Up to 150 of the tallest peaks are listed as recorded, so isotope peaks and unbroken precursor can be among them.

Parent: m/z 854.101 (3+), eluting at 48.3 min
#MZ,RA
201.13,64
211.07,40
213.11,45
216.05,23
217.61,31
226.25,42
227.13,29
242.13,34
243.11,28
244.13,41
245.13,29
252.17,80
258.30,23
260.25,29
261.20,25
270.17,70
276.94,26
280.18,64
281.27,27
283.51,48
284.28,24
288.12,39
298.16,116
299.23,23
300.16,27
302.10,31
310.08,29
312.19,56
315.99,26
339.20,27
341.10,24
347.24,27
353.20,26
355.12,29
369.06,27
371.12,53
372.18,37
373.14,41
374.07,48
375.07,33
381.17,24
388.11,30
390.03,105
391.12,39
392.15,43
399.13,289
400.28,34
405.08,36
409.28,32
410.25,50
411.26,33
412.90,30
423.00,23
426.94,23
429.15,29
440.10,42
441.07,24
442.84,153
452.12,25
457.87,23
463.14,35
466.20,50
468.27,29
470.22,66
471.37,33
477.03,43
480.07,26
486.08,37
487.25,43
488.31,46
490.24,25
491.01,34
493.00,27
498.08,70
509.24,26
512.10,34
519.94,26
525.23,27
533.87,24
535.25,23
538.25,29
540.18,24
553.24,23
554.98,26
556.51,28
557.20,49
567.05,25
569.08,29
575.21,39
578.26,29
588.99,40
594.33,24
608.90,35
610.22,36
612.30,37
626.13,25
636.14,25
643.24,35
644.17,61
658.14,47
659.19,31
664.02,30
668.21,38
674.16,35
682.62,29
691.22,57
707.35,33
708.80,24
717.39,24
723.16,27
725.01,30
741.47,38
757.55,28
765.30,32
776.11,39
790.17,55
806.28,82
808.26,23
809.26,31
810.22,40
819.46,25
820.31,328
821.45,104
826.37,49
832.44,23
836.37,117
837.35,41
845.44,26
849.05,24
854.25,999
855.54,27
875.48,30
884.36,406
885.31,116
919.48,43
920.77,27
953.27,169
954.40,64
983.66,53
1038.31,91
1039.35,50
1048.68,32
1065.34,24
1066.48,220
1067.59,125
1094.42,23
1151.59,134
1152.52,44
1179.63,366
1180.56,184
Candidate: IREEDYFLIPTAEVPITNM[+15.9949]HR (99%)
Mods: oxidation on M19 | Backbone bonds with an ion: 10 of 20 | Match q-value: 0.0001 | From protein: Serine--tRNA ligase (serS, P37464) | Residues the ladder does not order: I1-R2, E4-D5, P10-V14, P15-I16, T17-M19, H20-R21
Peak annotations: 312.19 [y2+ +HR], 674.16 [y5+ +TNM[+15.9949]], 884.36 [y7+ +PI], 442.84 [y7++], 691.22 [y12++], 270.17 [b2+ +IR], 399.13 [b3+ +E], 643.24 [b5+ +ED], 806.28 [b6+ +Y], 953.27 [b7+ +F], 1066.48 [b8+ +L], 1179.63 [b9+ +I], 381.17 [b3-H2O+], 242.13 [a2+], 1151.59 [a9+], 400.28 [b3+ M+1], 885.31 [y7+ M+1], 954.40 [b7+ M+1], 1067.59 [b8+ M+1], 1180.56 [b9+ M+1]

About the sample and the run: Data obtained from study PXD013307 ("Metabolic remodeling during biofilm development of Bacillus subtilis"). The analysed material came from Bacillus subtilis subsp. subtilis NCIB 3610 = ATCC 6051 = DSM 10. Sample details: strain: NCIB 3610; material: pellicle biofilm cells; time: 32 h. Proteolysis was carried out with trypsin. Fragmentation was carried out by HCD. MS2 resolution: low (0.5 m/z tolerance).